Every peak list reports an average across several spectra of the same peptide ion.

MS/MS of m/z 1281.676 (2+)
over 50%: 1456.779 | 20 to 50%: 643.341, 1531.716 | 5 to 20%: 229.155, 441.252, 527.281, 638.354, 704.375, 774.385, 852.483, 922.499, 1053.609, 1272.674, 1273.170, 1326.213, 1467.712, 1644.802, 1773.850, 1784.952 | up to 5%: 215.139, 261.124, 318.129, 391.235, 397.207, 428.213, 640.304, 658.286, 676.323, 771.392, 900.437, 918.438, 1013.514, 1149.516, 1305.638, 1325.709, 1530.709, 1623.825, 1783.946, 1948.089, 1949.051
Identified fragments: 441.25 -> y3+; 643.34 -> b12++; 922.50 -> y8+; 1272.67 -> precursor-H2O++; 1273.17 -> precursor-NH3++; 1623.83 -> b15-NH3+
Best candidate: QQASIGTQIDKDELLPGDLVFFK
Assignment confidence: 60%
Competing matches: something unlisted (confidence 40%)

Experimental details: The sample analysed here came from Escherichia coli. Fragmentation was done with HCD.